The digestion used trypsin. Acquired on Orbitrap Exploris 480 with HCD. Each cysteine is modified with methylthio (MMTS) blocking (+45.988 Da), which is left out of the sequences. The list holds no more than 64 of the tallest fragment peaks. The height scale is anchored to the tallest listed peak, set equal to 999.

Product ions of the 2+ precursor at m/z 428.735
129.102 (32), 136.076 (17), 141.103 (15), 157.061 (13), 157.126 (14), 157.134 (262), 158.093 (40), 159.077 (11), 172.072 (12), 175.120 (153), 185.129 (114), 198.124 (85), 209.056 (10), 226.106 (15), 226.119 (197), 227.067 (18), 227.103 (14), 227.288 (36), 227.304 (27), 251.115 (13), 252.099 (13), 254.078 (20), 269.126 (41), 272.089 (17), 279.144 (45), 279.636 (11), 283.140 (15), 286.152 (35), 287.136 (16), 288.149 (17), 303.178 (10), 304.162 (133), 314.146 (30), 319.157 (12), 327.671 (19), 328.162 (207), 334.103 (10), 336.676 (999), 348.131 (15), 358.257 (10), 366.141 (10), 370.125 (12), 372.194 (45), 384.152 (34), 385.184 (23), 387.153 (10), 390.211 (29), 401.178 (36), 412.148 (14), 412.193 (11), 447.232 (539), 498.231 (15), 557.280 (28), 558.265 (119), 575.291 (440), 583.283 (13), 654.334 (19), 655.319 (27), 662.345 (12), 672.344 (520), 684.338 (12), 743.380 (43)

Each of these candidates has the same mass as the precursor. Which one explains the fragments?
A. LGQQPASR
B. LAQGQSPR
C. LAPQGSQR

C, namely LAPQGSQR. Matched b and y ions by option: 3 for A, 6 for B and 11 for C.

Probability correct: 99%
Ions assigned: 336.676 y6(2+), 447.232 y4, 672.344 y6, 575.291 y5, 157.134 a2, 328.162 y6-NH3(2+), 226.119 PQ internal, 175.120 y1, 558.265 y5-NH3, 185.129 b2, 198.124 PQ-CO internal, 279.144 y5-H2O(2+), 372.194 y7(2+), 743.380 y7, 158.093 y1-NH3, 401.178 QGSQ internal, 286.152 y2-NH3, 390.211 y3, 557.280 y5-H2O, 655.319 y6-NH3, 654.334 y6-H2O, 327.671 y6-H2O(2+), 288.149 y5(2+), 283.140 PQG internal, 498.231 PQGSQ internal, 279.636 y5-NH3(2+), 303.178 y2